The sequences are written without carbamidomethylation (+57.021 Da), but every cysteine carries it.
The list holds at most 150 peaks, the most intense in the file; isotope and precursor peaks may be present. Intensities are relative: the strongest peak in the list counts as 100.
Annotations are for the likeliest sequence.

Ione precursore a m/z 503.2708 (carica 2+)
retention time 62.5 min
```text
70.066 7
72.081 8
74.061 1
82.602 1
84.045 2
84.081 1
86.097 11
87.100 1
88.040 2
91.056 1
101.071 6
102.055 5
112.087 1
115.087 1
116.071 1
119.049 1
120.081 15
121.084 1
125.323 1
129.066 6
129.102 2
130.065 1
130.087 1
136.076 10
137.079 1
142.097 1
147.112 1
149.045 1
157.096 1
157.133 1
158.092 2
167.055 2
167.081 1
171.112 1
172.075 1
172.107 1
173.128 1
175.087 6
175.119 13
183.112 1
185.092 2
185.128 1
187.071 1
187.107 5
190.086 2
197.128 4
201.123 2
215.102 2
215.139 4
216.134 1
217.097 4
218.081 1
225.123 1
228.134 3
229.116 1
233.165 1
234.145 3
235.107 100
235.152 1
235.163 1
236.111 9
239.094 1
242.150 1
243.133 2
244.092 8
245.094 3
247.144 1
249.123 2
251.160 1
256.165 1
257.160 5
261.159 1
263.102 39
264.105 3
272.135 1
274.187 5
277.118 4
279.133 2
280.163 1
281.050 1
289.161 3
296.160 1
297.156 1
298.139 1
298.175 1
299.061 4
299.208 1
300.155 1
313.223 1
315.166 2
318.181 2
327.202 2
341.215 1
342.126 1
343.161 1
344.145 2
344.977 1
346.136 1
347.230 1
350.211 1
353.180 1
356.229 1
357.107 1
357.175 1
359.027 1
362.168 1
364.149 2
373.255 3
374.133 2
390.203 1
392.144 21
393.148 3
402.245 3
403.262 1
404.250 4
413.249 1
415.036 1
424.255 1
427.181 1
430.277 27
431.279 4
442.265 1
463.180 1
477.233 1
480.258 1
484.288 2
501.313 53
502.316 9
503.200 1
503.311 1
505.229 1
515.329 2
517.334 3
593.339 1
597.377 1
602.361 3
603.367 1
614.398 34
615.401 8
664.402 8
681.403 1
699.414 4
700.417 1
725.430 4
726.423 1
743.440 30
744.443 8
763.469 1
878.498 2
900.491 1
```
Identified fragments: 175.119 [y1 +R] | 274.187 [y2 +V] | 373.255 [y3 +V] | 430.277 [y4 +G] | 501.313 [y5 +A] | 251.160 [y5++] | 614.398 [y6 +I] | 743.440 [y7 +E] | 263.102 [b2 +DF] | 392.144 [b3 +E] | 505.229 [b4 +I] | 158.092 [y1-NH3] | 257.160 [y2-NH3] | 356.229 [y3-NH3] | 413.249 [y4-NH3] | 484.288 [y5-NH3] | 597.377 [y6-NH3] | 725.430 [y7-H2O] | 374.133 [b3-H2O] | 88.040 [a1] | 235.107 [a2] | 364.149 [a3] | 477.233 [a4] | 101.071 [int(AG-CO)] | 129.066 [int(AG)] | 129.102 [int(GV-CO)] | 157.096 [int(GV)] | 157.133 [int(IA-CO)] | 185.128 [int(IA)] | 215.139 [int(EI-CO)] | 225.123 [int(EI-H2O)] | 228.134 [int(AGV)] | 242.150 [int(IAG)] | 243.133 [int(EI)] | 249.123 [int(FE-CO)] | 256.165 [int(GVV)] | 277.118 [int(FE)] | 327.202 [int(AGVV)] | 341.215 [int(IAGV)] | 390.203 [int(FEI)] | 72.081 [V immonium] | 84.045 [E-H2O immonium] | 86.097 [L/I immonium] | 102.055 [E immonium] | 112.087 [R-NH3 immonium] | 120.081 [F immonium] | 87.100 [L/I immonium 13C] | 121.084 [F immonium 13C] | 236.111 [a2 13C] | 264.105 [b2 13C] | 393.148 [b3 13C] | 431.279 [y4 13C] | 502.316 [y5 13C] | 615.401 [y6 13C] | 744.443 [y7 13C]
Possible peptides:
  DFEIAGVVR (prob. 0.99)
Modified residues: none; Calculated monoisotopic mass: 1004.5291 Da; Mass error: -2.0 ppm; Explained intensity: 75%; Bond coverage: 7 of 8; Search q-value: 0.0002; Order not shown by the fragments: D1-F2

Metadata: Sampled organism(s): Segatella baroniae B14. Sample conditions: strain: B14; material: cells; medium: M2-B. The digestion used trypsin. Instrument used: Q Exactive HF. Fragmentation used: HCD.